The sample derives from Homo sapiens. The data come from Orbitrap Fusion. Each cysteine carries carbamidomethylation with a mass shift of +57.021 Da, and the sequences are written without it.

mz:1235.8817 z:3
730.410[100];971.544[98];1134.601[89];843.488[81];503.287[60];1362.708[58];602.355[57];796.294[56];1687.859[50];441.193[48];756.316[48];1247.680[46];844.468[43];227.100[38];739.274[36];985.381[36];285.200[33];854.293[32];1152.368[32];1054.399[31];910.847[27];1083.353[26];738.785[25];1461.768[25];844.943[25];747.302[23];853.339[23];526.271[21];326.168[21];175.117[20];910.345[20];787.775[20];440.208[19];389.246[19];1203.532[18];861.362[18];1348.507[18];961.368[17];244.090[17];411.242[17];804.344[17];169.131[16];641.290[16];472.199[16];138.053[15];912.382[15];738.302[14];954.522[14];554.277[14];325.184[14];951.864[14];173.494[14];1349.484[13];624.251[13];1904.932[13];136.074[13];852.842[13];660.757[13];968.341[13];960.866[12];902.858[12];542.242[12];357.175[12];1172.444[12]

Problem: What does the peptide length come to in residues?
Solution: Length: 32 residues.

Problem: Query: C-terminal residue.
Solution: Arginine (R).

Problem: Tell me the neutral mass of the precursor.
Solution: From (m/z − 1.00728) × 3 we get 3704.623 Da.

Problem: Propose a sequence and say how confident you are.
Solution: RKGS(+79.97)DDDGGDS(+79.97)PVQDIDTPEVDLYQLQVNTLR (confidence 99%)

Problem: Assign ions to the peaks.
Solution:
mz,ion
136.074,imm. Y
175.117,y1
227.100,internal PE
244.090,internal QD
285.200,b2
325.184,b3-NH3
326.168,internal PEV
357.175,internal QDI
389.246,y3
411.242,b4-H3PO4
440.208,internal PVQD
441.193,internal PEVD
472.199,internal QDID
503.287,y4
526.271,b5-H3PO4
554.277,internal PEVDL
602.355,y5
624.251,b5
641.290,b6-H3PO4
730.410,y6
738.785,b14-H3PO4^2+
739.274,b6
756.316,b7-H3PO4
787.775,b14^2+
796.294,b15-H3PO4^2+
843.488,y7
844.468,y14^2+
852.842,b16-H3PO4^2+
853.339,b16-H3PO4^2+ isotope
854.293,b7
910.345,b17-H3PO4^2+
910.847,b17-H3PO4^2+ isotope
954.522,y8-NH3
960.866,b18-H3PO4^2+
961.368,b18-H3PO4^2+ isotope
968.341,b9
971.544,y8
985.381,b10-H3PO4
1083.353,b10
1134.601,y9
1152.368,b11-H3PO4
1172.444,b21^2+
1247.680,y10
1348.507,b13-H3PO4
1362.708,y11
1461.768,y12
1687.859,y14

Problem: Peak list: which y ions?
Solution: y1, y3, y4, y5, y6, y7, y8, y9, y10, y11, y12 and y14.